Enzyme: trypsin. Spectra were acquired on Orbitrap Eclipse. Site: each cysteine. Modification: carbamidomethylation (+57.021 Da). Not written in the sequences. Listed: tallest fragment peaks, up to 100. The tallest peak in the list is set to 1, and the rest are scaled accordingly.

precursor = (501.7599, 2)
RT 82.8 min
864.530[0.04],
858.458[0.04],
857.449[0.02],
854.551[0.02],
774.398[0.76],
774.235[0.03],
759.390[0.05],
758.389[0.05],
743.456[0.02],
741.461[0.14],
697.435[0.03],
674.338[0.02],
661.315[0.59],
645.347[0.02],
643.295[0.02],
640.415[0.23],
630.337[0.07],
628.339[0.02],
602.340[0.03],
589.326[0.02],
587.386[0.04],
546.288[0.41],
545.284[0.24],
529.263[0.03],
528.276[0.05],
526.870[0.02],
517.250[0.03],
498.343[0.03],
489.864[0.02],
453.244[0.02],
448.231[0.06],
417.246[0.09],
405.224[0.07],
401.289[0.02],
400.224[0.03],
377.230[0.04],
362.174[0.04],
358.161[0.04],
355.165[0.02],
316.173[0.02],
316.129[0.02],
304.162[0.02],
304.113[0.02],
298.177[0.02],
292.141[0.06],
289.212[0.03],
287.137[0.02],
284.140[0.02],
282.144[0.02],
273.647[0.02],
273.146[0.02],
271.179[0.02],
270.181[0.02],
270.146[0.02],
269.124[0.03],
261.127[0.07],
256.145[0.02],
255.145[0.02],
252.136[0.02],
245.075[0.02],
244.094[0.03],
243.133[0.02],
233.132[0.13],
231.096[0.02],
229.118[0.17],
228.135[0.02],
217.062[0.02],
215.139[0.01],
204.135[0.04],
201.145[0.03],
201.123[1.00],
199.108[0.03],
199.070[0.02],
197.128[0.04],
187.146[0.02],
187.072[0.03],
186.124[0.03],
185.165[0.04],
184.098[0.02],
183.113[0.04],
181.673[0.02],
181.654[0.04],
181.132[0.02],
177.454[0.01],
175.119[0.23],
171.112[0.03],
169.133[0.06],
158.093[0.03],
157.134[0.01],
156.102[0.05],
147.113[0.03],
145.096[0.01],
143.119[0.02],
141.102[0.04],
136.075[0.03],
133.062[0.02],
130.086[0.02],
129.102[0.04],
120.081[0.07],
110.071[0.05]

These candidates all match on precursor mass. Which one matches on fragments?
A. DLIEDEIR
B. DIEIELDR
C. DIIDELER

DIIDELER, choice C.

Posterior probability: 99%
Annotation: y1-NH3 at 158.093, y1 at 175.119, a2 at 201.123, internal EL-CO at 215.139, b2 at 229.118, internal EL at 243.133, internal DE at 245.075, y4++ at 273.647, y2-NH3 at 287.137, y2 at 304.162, internal IDE at 358.161, y3 at 417.246, y4-H2O at 528.276, y4-NH3 at 529.263, y4 at 546.288, y5 at 661.315, y6 at 774.398